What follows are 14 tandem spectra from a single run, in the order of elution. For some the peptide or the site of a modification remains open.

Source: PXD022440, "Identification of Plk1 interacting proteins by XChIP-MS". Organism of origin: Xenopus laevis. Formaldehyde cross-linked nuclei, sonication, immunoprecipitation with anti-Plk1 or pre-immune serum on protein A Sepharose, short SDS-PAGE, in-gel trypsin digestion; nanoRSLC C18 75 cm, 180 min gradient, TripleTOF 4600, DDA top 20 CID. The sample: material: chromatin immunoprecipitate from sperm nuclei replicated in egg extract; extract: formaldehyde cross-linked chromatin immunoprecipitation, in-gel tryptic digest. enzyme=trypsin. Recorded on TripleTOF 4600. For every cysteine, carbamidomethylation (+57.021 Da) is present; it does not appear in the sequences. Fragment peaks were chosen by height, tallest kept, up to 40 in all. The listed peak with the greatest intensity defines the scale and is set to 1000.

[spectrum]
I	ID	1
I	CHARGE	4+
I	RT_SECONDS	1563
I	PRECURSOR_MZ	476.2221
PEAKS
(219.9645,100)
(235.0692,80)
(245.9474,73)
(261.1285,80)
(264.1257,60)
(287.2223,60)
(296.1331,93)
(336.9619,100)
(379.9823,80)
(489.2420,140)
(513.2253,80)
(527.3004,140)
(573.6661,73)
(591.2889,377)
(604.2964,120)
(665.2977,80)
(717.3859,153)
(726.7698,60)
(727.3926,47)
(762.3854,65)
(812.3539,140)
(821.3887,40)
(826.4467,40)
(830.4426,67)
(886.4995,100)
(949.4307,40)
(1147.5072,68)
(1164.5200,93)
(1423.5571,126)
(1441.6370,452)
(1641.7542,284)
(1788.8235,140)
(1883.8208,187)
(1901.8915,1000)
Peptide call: IM[Oxidation]TVNYNTHGEHGEGAR [highly likely]
Chemical formula: C78H120N26O28S
Monoisotopic mass: 1900.8486 Da
Neutral mass: 1900.859 Da
Fragment assignments:
1441.6370	y13
1641.7542	y15
489.2420	y5
812.3539	y8
1164.5200	y11
261.1285	b2
1147.5072	b10
821.3887	y15^2+
949.4307	y9

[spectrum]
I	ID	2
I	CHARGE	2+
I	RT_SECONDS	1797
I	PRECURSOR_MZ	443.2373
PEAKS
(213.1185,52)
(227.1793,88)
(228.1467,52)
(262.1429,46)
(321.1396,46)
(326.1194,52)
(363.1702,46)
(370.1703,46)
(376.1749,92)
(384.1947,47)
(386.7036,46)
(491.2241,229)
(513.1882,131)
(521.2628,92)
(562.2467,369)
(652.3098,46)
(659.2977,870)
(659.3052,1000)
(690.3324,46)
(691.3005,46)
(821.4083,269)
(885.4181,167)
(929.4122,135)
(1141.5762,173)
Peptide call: LIPADNDK [highly likely]
Chemical formula: C38H64N10O14
Monoisotopic mass: 884.4603 Da
Protein's organism: Xenopus laevis
Neutral mass: 884.460 Da
Fragment assignments:
659.2977	y6
562.2467	y5
227.1793	b2
262.1429	y2

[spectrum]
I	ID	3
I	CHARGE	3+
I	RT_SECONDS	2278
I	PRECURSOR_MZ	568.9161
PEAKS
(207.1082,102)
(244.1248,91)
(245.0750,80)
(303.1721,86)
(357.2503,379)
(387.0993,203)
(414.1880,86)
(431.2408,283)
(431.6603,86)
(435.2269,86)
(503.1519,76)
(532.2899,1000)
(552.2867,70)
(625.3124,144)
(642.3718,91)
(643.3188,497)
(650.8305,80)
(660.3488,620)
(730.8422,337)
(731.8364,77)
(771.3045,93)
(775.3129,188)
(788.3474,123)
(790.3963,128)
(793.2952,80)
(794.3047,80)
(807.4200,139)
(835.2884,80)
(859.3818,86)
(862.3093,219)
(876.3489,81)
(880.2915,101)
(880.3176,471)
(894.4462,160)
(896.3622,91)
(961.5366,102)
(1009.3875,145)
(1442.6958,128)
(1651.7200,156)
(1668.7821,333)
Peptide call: EDCDKYSFQTQQR [almost certain]
Chemical formula: C70H105N21O27S
Monoisotopic mass: 1703.7209 Da
Protein's organism: Xenopus laevis
Neutral mass: 1703.726 Da
Fragment assignments:
532.2899	y4
660.3488	y5
643.3188	y5-NH3
880.3176	b7-H2O
730.8422	y11^2+
431.2408	y3
387.0993	b3-H2O
894.4462	y7
807.4200	y6
790.3963	y6-NH3
788.3474	y12^2+
303.1721	y2
245.0750	b2
650.8305	y10^2+
793.2952	b6-H2O
794.3047	b6-H2O isotope

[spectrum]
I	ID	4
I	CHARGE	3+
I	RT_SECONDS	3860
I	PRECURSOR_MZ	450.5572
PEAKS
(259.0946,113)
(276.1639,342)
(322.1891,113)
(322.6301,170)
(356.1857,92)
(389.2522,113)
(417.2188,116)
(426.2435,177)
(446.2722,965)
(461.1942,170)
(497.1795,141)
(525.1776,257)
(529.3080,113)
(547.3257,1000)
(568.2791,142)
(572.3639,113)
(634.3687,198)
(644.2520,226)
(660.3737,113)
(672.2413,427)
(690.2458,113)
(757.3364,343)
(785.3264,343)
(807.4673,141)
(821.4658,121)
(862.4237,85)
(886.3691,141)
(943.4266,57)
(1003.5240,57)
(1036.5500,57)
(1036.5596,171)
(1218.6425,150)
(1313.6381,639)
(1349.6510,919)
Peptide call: EM[Oxidation]EHFLTGITR [almost certain]
Chemical formula: C58H92N16O19S
Monoisotopic mass: 1348.6445 Da
Neutral mass: 1348.650 Da
Fragment assignments:
547.3257	y5
446.2722	y4
1349.6510	precursor
672.2413	b5-H2O
785.3264	b6-H2O
276.1639	y2
525.1776	b4-H2O
807.4673	y7
886.3691	b7-H2O
322.1891	y6-NH3^2+
389.2522	y3
529.3080	y5-H2O
690.2458	b5

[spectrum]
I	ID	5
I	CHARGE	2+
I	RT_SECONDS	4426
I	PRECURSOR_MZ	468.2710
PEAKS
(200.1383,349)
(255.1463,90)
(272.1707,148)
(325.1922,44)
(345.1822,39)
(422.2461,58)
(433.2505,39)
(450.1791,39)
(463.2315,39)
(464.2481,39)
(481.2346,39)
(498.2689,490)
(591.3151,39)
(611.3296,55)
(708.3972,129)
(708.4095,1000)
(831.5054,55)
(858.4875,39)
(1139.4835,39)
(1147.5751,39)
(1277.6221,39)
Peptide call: NLPLPEPR [almost certain]
Chemical formula: C42H70N12O12
Monoisotopic mass: 934.5236 Da
Neutral mass: 934.527 Da
Fragment assignments:
708.4095	y6
498.2689	y4
200.1383	a2
272.1707	y2
255.1463	y2-NH3
325.1922	b3
481.2346	y4-NH3

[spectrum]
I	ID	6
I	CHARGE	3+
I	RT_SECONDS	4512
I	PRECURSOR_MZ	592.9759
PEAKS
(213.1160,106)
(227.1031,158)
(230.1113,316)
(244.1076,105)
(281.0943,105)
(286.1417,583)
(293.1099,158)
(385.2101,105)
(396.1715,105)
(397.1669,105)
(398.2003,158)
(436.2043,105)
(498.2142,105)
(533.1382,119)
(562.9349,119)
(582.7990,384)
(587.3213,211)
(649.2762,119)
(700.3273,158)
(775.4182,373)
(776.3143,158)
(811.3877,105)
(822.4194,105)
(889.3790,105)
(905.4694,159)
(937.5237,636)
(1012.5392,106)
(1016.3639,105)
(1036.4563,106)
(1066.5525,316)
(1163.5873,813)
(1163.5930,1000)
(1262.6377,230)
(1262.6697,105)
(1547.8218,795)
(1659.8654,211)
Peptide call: TQGLDVPEYEEQLKK [highly likely]
Chemical formula: C78H125N19O28
Monoisotopic mass: 1775.8941 Da
Protein's organism: Xenopus laevis
Neutral mass: 1775.906 Da
Fragment assignments:
1163.5930	y9
1547.8218	y13
286.1417	GLD internal
230.1113	b2
1066.5525	y8
776.3143	PEYEEQ internal
385.2101	GLDV internal
498.2142	b5-NH3
822.4194	b8-H2O
1262.6697	y10

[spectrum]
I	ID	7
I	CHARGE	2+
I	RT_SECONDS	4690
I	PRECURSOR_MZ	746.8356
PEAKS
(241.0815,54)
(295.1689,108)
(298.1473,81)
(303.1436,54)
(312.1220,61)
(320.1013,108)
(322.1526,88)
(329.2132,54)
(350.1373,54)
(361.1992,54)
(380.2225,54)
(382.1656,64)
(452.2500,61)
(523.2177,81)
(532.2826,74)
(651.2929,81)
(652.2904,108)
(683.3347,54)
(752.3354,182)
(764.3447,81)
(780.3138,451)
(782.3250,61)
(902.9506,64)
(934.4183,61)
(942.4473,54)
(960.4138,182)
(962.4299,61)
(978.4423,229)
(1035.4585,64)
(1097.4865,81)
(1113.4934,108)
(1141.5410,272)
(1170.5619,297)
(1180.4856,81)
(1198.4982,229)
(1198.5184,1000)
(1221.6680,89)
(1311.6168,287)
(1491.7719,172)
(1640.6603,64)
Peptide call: YRDSEEPTYGIY [about even]
Neutral mass: 1491.657 Da
Fragment assignments:
780.3138	b6
1198.4982	b10
960.4138	b8-H2O
295.1689	y2
1180.4856	b10-H2O
303.1436	b2-NH3

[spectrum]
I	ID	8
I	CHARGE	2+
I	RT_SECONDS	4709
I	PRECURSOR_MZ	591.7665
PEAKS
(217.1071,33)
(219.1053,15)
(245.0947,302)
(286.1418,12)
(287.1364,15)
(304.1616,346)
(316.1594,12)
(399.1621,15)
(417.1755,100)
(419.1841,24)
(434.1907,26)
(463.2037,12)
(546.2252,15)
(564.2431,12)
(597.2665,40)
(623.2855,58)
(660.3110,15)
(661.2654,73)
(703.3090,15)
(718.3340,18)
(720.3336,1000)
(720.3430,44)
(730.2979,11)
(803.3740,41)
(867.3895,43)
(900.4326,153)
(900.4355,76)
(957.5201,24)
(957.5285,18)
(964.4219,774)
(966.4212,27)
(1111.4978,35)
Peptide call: AFPM[Oxidation]PGFDER [almost certain]
Chemical formula: C53H75N13O16S
Monoisotopic mass: 1181.5175 Da
Neutral mass: 1181.518 Da
Fragment assignments:
720.3336	y6
964.4219	y8
304.1616	y2
245.0947	PM[Oxidation] internal
417.1755	PGFD internal
661.2654	PM[Oxidation]PGFD internal
623.2855	y5
803.3740	y7-CH4SO
1111.4978	y9
434.1907	y7^2+
419.1841	y3
546.2252	PGFDE internal
287.1364	y2-NH3
703.3090	y6-NH3
316.1594	b3
463.2037	b4

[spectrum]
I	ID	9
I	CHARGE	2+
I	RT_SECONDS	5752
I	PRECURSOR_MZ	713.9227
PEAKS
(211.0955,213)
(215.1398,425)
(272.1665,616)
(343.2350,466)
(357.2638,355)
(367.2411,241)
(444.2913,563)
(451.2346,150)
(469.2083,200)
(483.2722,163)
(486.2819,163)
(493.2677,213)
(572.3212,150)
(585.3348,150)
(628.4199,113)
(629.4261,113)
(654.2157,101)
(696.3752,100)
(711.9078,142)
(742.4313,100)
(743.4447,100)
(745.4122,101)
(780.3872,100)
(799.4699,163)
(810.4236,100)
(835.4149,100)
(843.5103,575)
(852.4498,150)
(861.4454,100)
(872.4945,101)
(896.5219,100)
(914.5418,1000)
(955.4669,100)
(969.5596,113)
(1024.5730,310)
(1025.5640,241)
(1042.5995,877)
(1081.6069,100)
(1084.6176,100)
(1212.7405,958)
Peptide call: TLGLQATNALTPVK [highly likely]
Chemical formula: C63H111N17O20
Monoisotopic mass: 1425.8191 Da
Neutral mass: 1425.831 Da
Fragment assignments:
914.5418	y9
1042.5995	y10
272.1665	b3
843.5103	y8
444.2913	y4
343.2350	y3
215.1398	b2
1024.5730	y10-H2O
367.2411	b4-H2O
1025.5640	y10-NH3
852.4498	b9-H2O
742.4313	y7
896.5219	y9-H2O
1084.6176	b11

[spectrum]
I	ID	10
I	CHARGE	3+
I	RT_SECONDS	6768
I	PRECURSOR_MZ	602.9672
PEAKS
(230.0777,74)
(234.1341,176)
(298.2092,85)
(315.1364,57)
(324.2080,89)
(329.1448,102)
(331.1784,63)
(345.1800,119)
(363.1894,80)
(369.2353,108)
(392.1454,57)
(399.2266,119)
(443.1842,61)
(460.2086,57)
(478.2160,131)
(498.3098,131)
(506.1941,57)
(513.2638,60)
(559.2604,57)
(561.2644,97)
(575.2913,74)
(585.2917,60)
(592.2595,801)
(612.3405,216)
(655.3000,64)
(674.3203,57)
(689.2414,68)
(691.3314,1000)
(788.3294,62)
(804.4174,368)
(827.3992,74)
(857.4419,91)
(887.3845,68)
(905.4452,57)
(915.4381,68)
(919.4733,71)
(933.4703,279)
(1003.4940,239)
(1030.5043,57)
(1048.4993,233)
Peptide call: VVVAENFDELVNDESK [almost certain]
Chemical formula: C78H123N19O30
Monoisotopic mass: 1805.8683 Da
Protein's organism: Xenopus laevis
Neutral mass: 1805.880 Da
Fragment assignments:
691.3314	y6
592.2595	y5
804.4174	y7
933.4703	y8
1003.4940	b9
1048.4993	y9
612.3405	b6
478.2160	y4
345.1800	y3-H2O
399.2266	VVAE internal
298.2092	b3
363.1894	y3
230.0777	ND internal
915.4381	y8-H2O
655.3000	y11^2+
392.1454	FDE internal
460.2086	y4-H2O
506.1941	ENFD internal

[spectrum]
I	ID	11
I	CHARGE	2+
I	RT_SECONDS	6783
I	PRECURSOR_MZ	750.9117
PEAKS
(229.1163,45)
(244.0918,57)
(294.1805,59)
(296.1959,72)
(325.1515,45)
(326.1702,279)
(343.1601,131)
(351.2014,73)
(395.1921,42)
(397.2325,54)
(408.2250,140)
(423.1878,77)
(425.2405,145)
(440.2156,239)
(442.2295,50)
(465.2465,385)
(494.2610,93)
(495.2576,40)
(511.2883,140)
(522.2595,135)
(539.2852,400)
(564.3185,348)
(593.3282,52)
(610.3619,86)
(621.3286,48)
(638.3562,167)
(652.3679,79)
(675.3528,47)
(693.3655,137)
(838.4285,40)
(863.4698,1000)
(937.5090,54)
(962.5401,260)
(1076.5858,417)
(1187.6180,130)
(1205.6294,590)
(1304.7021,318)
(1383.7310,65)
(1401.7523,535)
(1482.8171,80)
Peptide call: VPVENVIGEVGGGFK [almost certain]
Chemical formula: C68H109N17O21
Monoisotopic mass: 1499.7984 Da
Protein's organism: Xenopus laevis
Neutral mass: 1499.809 Da
Fragment assignments:
863.4698	y9
1205.6294	y12
1401.7523	y14
1076.5858	y11
539.2852	b5
465.2465	y5
564.3185	y6
1304.7021	y13
962.5401	y10
440.2156	PVEN internal
638.3562	b6
425.2405	b4
511.2883	a5
408.2250	y4
693.3655	y7
522.2595	b5-NH3
1187.6180	y12-H2O
610.3619	a6
652.3679	PVENVI internal
351.2014	y3
296.1959	b3
1383.7310	y14-H2O
294.1805	y2
937.5090	b9
621.3286	b6-NH3
675.3528	y7-H2O

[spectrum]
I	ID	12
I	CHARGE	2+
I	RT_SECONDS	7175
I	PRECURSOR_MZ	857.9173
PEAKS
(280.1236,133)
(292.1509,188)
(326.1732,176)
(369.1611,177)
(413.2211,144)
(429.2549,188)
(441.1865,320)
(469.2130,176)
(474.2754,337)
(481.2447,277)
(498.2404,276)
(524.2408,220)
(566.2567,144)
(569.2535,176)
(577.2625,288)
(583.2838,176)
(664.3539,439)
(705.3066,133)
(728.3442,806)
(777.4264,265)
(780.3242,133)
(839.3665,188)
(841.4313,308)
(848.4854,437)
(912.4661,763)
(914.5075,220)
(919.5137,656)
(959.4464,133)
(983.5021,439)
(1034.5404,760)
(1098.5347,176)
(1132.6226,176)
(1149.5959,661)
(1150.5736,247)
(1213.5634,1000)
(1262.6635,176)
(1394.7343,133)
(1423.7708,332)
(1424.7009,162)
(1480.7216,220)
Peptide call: YAGPIDDAAITM[Oxidation]AFSR [highly likely]
Chemical formula: C75H115N19O25S
Monoisotopic mass: 1713.8032 Da
Neutral mass: 1713.820 Da
Fragment assignments:
1213.5634	y11
728.3442	y6
912.4661	y8
1034.5404	y10-CH4SO
983.5021	y9
841.4313	y7
777.4264	y7-CH4SO
1480.7216	y14
326.1732	PID internal
1098.5347	y10

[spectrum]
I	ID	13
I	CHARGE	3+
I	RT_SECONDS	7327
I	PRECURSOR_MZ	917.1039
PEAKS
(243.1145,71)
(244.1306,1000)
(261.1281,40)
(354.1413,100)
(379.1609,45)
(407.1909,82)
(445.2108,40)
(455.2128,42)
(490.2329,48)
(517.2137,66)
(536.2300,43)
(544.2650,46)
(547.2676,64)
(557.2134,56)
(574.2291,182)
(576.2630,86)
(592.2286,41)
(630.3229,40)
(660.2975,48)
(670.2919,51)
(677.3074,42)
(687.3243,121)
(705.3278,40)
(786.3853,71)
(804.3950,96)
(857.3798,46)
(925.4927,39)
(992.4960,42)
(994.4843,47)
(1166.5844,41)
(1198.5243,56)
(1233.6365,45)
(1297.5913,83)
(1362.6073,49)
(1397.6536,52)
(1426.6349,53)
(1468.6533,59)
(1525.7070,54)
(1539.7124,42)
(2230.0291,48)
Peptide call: EGGQYGLVAACAAGGQGHGM[Oxidation]IVELYPQ [highly likely]
Chemical formula: C118H181N33O39S2
Monoisotopic mass: 2748.2636 Da
Neutral mass: 2748.290 Da
Fragment assignments:
244.1306	y2
574.2291	b6-H2O
687.3243	b7-H2O
354.1413	b4-H2O
804.3950	b8
407.1909	y3
786.3853	b8-H2O
517.2137	b5-H2O
1362.6073	b15
2230.0291	b23
455.2128	HGM[Oxidation]I internal
592.2286	b6
261.1281	M[Oxidation]I internal
630.3229	y11^2+
705.3278	b7

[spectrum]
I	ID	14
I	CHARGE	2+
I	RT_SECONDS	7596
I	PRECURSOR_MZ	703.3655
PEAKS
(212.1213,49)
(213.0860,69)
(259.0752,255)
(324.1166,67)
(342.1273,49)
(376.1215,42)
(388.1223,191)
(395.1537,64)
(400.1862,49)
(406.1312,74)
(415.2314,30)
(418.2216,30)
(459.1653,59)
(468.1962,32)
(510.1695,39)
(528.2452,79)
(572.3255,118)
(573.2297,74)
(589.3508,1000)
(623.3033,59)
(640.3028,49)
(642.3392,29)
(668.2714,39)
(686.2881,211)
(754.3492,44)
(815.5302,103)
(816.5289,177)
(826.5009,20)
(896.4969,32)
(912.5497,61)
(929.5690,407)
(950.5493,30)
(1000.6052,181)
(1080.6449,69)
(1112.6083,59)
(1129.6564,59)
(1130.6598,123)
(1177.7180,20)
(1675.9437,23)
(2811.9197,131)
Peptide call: EM[Oxidation]EANLLPGFLR [highly likely]
Chemical formula: C62H100N16O19S
Monoisotopic mass: 1404.7071 Da
Neutral mass: 1404.716 Da
Fragment assignments:
589.3508	y5
929.5690	y8
259.0752	b2-H2O
686.2881	b6-H2O
388.1223	b3-H2O
1000.6052	y9
572.3255	y5-NH3
815.5302	y7
406.1312	b3
912.5497	y8-NH3
459.1653	b4-H2O
1112.6083	y10-NH3
1129.6564	y10
640.3028	b6-CH4SO